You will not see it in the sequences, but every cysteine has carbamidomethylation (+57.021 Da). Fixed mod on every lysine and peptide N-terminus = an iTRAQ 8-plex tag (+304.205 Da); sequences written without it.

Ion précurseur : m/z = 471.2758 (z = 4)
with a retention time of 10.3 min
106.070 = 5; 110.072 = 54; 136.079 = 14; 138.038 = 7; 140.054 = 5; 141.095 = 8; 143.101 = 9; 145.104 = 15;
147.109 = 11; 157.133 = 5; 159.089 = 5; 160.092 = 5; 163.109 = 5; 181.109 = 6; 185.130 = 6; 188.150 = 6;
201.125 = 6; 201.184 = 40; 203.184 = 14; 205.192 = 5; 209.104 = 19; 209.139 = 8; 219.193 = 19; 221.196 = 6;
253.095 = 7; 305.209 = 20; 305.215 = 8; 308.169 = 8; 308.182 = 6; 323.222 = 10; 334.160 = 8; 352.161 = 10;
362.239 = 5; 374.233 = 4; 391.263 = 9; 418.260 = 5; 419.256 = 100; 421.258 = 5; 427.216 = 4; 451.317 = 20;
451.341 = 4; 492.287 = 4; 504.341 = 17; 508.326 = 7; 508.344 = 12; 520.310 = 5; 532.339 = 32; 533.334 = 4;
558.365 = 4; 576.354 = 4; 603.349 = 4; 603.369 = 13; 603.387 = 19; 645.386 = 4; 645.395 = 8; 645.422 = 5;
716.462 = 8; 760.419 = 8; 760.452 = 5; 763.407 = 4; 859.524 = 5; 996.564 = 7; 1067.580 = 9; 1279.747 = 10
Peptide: NIAIVAHVDHGK
Estimated confidence: 0.99
Calculated mass: 1881.1046 Da; Precursor error: -16.2 ppm; Bonds covered: 10 of 11; Residues whose order the peaks leave open: H7-V8
Fragment ions:
imm. H	110.072
int(IA-28)	157.133
int(AH-28)	181.109
int(IA)	185.130
int(AH)	209.104
intact tag	305.215
int(VAH)	308.169
int(HVD)	352.161
a1	391.263
b1	419.256
int(IVAH)	421.258
y1	451.317
a2	504.341
y2	508.344
b2	532.339
b3	603.369
y3	645.395
b4	716.462
y4	760.419
y6	996.564
y7	1067.580
y9	1279.747

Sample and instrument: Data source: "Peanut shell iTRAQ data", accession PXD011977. The sample originates from Arachis hypogaea. The proteins underwent trypsin digestion. The data come from TripleTOF 5600.